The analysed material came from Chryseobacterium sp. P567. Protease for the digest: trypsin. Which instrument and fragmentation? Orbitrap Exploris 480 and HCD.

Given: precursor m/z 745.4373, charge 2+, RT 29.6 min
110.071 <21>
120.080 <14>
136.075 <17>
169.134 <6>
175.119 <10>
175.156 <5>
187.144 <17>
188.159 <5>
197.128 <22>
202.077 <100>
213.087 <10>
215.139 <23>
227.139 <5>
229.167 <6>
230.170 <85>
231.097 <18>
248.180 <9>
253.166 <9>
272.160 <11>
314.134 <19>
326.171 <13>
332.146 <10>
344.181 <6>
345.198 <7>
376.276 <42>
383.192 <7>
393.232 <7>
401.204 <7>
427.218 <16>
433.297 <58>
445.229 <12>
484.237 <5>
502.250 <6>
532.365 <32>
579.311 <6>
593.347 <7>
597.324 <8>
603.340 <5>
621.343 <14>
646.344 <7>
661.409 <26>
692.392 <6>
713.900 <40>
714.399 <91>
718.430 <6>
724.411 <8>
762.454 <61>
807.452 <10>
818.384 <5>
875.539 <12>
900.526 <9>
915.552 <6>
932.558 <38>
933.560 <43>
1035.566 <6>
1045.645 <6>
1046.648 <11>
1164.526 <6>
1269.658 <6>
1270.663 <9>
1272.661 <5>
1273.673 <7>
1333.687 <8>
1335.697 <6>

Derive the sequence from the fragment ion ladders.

The precursor sits at m/z 745.4373 with charge 2+, so the neutral mass is 1488.860 Da.

From a start of water plus a proton (19.018), the y ions read from the C-terminal end:
y1 376.276: +357.258 = K(+229.16)
y2 433.297: +57.021 = G
y3 532.365: +99.068 = V
y4 661.409: +129.044 = E
y5 762.454: +101.045 = T
y6 875.539: +113.085 = L/I
y7 932.558: +57.019 = G
y8 1045.645: +113.087 = L/I
Interval from the last y ion to the full peptide (MH+): 444.22 = a gap, not read here

Series: b; read from: N-terminus; start: a proton (1.007):
b2 215.139: +214.132 = a gap that may be L/I + T (this step gives no order)
b3 344.181: +129.042 = E
b4 445.229: +101.048 = T

These steps get as far as [gap 214.132]ETLGLTEVGK(tmt), leaving the gaps open. Each L may be isoleucine.

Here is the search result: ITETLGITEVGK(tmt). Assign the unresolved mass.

IT weighs 214.132, for the gap of 214.132.
The peptide's calculated mass is 1488.860 Da.

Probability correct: 0.99
Assignments: 187.144 -> a2 | 197.128 -> b2-H2O | 215.139 -> b2 | 230.170 -> whole tag | 272.160 -> internal-TLG | 314.134 -> internal-TET-H2O | 326.171 -> b3-H2O | 332.146 -> internal-TET | 344.181 -> b3 | 376.276 -> y1 | 401.204 -> internal-ETLG | 427.218 -> b4-H2O | 433.297 -> y2 | 445.229 -> b4 | 532.365 -> y3 | 597.324 -> b6-H2O | 661.409 -> y4 | 762.454 -> y5 | 875.539 -> y6 | 932.558 -> y7 | 933.560 -> y7 isotope | 1045.645 -> y8